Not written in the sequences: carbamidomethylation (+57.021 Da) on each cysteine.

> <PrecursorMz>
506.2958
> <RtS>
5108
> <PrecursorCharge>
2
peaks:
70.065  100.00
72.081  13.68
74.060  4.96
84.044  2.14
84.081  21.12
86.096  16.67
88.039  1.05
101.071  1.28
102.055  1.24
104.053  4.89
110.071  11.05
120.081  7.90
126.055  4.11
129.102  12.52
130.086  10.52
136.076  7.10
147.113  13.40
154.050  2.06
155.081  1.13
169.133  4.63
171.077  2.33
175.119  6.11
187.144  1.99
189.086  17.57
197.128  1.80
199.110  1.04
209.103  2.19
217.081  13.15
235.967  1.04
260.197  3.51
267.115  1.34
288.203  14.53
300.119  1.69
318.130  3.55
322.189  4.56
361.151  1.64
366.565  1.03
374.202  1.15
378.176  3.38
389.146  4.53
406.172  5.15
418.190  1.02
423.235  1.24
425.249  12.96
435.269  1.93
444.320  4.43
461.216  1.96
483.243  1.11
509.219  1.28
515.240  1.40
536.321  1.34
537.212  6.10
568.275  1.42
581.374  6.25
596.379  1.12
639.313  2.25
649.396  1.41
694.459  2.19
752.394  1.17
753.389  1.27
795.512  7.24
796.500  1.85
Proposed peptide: SETLHALLK [99%]
Calculated mass: 1010.5760 Da
Error: +1.0 ppm
Explained intensity: 42%
From protein: Protein translocase subunit SecA (secA, O25475)
Taxon: Helicobacter pylori
Observed mass: 1010.577 Da
Order not fixed by the main ion series: S1-E2
Annotated peaks:
* 74.060 = Imm-T
* 84.044 = Imm-E-H2O
* 84.081 = Imm-K-NH3
* 86.096 = Imm-L/I
* 102.055 = Imm-E
* 110.071 = Imm-H
* 129.102 = y1-H2O
* 130.086 = y1-NH3
* 147.113 = y1
* 189.086 = a2
* 217.081 = b2
* 260.197 = y2
* 300.119 = b3-H2O
* 318.130 = b3
* 322.189 = internal-LHA
* 423.235 = internal-TLHA
* 435.269 = internal-LHAL
* 444.320 = y4
* 568.275 = b5
* 581.374 = y5
* 639.313 = b6
* 694.459 = y6
* 752.394 = b7
* 795.512 = y7

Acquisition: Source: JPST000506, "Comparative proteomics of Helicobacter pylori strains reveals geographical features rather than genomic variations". The study profiles the whole proteomes of 7 Helicobacter pylori strains by LC-MS/MS. It searches the data against a non-redundant tryptic peptide database built from 52 sequenced H. pylori genomes, so that strains without a sequenced genome can also be analysed. Strains are clustered by proteome profile and compared with genome-based clustering, and phosphorylation sites are identified. The protease used was trypsin.